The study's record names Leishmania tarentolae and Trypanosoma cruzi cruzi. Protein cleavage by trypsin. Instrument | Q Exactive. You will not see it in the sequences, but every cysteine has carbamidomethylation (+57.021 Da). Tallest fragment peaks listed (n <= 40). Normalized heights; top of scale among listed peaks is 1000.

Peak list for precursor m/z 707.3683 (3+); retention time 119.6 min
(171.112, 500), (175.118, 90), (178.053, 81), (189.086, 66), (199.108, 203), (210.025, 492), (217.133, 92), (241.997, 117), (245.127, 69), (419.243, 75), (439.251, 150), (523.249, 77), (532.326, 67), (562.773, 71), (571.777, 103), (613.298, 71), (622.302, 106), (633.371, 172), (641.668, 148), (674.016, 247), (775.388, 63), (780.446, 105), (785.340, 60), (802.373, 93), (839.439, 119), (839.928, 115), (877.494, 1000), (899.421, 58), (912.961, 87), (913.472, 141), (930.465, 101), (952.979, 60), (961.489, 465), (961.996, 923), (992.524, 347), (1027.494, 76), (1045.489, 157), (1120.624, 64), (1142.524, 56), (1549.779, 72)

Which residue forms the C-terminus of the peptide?
Arginine, symbol R.

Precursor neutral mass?
Applying (m/z − 1.00728) × 3 yields 2119.083 Da.

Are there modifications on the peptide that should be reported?
Nope.

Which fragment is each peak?
  175.12 y1 +R
  419.24 y3 +LM
  532.33 y4 +L
  633.37 y5 +T
  780.45 y6 +F
  877.49 y7 +P
  439.25 y7++
  992.52 y8 +D
  1120.62 y9 +K
  1549.78 y13
  775.39 y13++
  839.44 y14++ +K
  912.96 y15++ +F
  961.49 y16++ +P
  199.11 b2 +TP
  622.30 b11++
  952.98 y16-NH3++
  613.30 b11-H2O++
  171.11 a2
  217.13 internal PF-CO
  245.13 internal PF
  962.00 y16++ 13C

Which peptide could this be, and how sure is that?
TPPFKDANEKDPFTLLMR [high]